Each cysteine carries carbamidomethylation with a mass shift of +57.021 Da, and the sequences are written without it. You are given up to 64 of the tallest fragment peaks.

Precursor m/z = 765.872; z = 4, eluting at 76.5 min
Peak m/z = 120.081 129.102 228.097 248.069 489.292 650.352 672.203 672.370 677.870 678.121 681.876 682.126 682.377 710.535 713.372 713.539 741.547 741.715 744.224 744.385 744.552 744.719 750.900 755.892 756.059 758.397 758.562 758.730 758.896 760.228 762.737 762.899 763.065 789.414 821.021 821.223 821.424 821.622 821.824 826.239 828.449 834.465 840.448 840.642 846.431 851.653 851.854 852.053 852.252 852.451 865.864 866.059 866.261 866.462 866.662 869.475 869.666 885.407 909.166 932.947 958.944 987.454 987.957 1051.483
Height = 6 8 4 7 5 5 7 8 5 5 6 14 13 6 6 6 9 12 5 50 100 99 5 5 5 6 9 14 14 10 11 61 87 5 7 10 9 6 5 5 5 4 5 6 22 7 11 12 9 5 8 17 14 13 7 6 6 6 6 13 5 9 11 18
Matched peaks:
* 120.081 = F immonium
* 129.102 = y1-H2O
* 789.414 = y7
* 846.431 = y8
* 885.407 = b14 2+
* 958.944 = b15 2+
* 987.454 = b16 2+
* 987.957 = b16 2+ 13C
* 1051.483 = b17 2+
Peptide: EVRPEETVSMERYYFGQIGGNDEVKK (about even, 60%); alternatively something unlisted (about even, 40%)
Neutral mass: 3059.459 Da

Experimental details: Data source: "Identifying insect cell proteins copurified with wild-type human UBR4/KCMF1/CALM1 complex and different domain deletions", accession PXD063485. Organism(s): Trichoplusia ni. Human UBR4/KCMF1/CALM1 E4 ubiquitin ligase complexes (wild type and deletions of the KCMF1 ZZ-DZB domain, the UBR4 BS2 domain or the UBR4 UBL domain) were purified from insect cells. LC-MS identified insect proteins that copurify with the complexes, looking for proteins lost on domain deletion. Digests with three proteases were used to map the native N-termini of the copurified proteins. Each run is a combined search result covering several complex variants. Experimental condition: strain: High Five cells; material: purified recombinant human UBR4/KCMF1/CALM1 complex with copurified insect proteins; extract: HisTrap affinity and size-exclusion purification. Digested with trypsin. Fragmentation: HCD; instrument: Orbitrap Exploris 480.